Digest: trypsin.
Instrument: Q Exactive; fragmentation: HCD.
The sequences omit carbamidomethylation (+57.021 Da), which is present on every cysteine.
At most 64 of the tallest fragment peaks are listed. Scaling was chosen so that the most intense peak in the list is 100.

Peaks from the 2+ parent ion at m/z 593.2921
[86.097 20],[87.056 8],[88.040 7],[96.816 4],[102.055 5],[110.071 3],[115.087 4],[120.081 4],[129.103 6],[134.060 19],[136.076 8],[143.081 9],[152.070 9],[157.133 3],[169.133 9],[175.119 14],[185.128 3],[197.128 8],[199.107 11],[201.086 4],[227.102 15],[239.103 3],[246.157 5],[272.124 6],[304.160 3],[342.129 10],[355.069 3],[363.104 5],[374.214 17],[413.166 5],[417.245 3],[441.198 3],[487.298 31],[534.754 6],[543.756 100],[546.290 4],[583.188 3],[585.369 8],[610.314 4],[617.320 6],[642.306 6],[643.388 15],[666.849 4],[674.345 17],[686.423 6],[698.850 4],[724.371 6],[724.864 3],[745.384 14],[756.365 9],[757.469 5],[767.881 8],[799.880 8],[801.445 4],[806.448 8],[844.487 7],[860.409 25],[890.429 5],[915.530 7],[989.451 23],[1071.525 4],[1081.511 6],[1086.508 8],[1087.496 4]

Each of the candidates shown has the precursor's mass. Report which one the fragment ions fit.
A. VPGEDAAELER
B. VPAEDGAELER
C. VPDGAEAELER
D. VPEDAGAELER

It's D: VPEDAGAELER. The number of matched b and y ions is 9 for A, 10 for B, 9 for C and 13 for D.

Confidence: 0.99
Marked peaks: L/I immonium = 86.10, D immonium = 88.04, E immonium = 102.06, a2 = 169.13, y1 = 175.12, b2 = 197.13, int(PE-CO) = 199.11, int(AE) = 201.09, int(PE) = 227.10, y2 = 304.16, int(PED) = 342.13, int(PEDA) = 413.17, y3 = 417.25, b4 = 441.20, y10-H2O²⁺ = 534.75, y10²⁺ = 543.76, y4 = 546.29, y5 = 617.32, y6 = 674.35, y7 = 745.38, y8 = 860.41, y9 = 989.45, y10 = 1086.51